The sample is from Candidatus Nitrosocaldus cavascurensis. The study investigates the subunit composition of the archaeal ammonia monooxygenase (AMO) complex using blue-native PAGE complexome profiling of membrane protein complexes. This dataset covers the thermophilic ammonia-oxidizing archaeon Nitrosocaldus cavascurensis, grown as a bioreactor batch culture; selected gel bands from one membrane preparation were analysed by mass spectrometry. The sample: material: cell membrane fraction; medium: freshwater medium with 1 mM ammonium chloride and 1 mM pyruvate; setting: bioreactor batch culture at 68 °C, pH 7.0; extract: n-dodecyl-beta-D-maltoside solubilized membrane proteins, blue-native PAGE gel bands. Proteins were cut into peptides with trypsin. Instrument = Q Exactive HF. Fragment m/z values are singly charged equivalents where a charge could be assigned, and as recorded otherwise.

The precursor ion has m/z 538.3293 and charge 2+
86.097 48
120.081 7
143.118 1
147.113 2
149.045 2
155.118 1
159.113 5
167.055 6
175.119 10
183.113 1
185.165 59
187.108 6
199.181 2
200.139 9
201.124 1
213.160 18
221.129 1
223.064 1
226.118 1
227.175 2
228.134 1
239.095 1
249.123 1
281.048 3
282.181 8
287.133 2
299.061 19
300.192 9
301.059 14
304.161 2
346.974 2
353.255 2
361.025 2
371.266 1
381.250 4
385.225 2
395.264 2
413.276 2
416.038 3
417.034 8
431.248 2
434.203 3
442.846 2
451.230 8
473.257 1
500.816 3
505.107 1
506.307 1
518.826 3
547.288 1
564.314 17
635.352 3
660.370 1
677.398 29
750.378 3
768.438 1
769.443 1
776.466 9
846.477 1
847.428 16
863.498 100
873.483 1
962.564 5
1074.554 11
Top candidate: LVSVLLFER
Est. probability: 0.99
Chemical formula: C51H86N12O13; Intensity explained: 73%; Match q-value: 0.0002; Protein match: Proteasome subunit beta (psmB, A0A2K5APN4); Order not shown by the fragments: none
Peak assignments: 86.10 immonium L/I | 120.08 immonium F | 159.11 int VS-CO | 175.12 y1 | 185.17 a2 | 187.11 int VS | 199.18 int LL-CO | 213.16 b2 | 227.18 int LL | 282.18 b3-H2O | 287.13 y2-NH3 | 300.19 b3 | 304.16 y2 | 381.25 b4-H2O | 413.28 int SVLL | 434.20 y3-NH3 | 451.23 y3 | 547.29 y4-NH3 | 564.31 y4 | 660.37 y5-NH3 | 677.40 y5 | 776.47 y6 | 846.48 y7-NH3 | 863.50 y7 | 962.56 y8